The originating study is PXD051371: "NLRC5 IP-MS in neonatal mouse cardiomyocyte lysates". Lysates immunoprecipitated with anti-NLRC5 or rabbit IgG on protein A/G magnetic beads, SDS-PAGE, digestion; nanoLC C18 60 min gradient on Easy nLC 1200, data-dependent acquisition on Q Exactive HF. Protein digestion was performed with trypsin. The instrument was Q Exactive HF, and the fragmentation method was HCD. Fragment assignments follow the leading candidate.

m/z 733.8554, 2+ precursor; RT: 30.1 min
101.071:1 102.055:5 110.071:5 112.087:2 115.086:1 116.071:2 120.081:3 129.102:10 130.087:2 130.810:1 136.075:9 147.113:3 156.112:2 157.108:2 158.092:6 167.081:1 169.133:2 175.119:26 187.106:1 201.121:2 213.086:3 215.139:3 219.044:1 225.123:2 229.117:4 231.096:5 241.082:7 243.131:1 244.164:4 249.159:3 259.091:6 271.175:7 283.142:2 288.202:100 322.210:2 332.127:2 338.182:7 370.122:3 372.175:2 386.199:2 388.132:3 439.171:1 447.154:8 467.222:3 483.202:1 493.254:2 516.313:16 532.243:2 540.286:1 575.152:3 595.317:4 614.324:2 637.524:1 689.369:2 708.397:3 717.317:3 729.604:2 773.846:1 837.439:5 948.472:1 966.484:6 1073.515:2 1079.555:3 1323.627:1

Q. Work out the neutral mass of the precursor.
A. 1465.696 Da; that is (m/z − 1.00728) times 2.

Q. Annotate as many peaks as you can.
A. 175.119 is y1+ | 338.182 is y2+ | 467.222 is y3+ | 595.317 is y4+ | 708.397 is y5+ | 837.439 is y6+ | 966.484 is y7+ | 1079.555 is y8+ | 540.286 is y8++ | 259.091 is b2+ | 388.132 is b3+ | 157.108 is y1-H2O+ | 158.092 is y1-NH3+ | 948.472 is y7-H2O+ | 241.082 is b2-H2O+ | 370.122 is b3-H2O+ | 483.202 is b4-H2O+ | 102.055 is a1+ | 231.096 is a2+ | 372.175 is internal EEL | 112.087 is imm R-NH3 | 136.075 is imm Y

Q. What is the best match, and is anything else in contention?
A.
1. EEELEELKEYR: very high

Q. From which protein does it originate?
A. PSME3-interacting protein (Psme3ip1, Q91WE2), residues 106 to 116.

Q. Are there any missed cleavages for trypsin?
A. 1, C-terminal to K8.